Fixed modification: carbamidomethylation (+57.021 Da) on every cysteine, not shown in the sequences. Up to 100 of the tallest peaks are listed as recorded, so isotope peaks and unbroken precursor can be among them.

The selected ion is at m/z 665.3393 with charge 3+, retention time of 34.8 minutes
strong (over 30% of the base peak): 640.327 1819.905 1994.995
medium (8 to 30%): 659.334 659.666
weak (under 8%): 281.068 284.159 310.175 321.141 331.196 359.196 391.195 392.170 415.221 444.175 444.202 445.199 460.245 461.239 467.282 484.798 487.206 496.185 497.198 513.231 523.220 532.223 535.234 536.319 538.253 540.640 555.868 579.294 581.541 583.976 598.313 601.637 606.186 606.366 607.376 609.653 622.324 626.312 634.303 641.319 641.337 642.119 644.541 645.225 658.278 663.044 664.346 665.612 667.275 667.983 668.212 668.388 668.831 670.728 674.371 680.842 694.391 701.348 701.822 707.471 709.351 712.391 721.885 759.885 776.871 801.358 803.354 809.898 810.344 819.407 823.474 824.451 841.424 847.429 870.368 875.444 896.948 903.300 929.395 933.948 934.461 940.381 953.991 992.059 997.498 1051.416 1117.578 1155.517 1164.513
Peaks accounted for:
m/z 359.196: b4
m/z 392.170: y6-NH3^2
m/z 444.202: y3
m/z 460.245: b5
m/z 467.282: b9-H2O^2
m/z 532.223: internal KNEC
m/z 579.294: b6-H2O
m/z 634.303: y10-NH3^2
m/z 640.327: y5
m/z 659.334: precursor-H2O^3
m/z 659.666: precursor-H2O^3+i
m/z 668.831: b12-H2O^2
m/z 809.898: y13-NH3^2
m/z 823.474: b8
m/z 929.395: y7
m/z 953.991: y16^2
First choice: SSALTHILKNECPVCHK
Posterior probability: 0.90
Modifications: only the fixed ones
Calculated monoisotopic mass: 1992.9874 Da
Mass error: +4.4 ppm
Protein's organism: Flavobacterium johnsoniae
Measured neutral mass: 1992.996 Da

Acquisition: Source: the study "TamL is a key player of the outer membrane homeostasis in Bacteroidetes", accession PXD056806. Taxon: Flavobacterium johnsoniae. Sample details: medium: CYE medium. Proteolysis was carried out with trypsin. Source instrument: timsTOF Pro.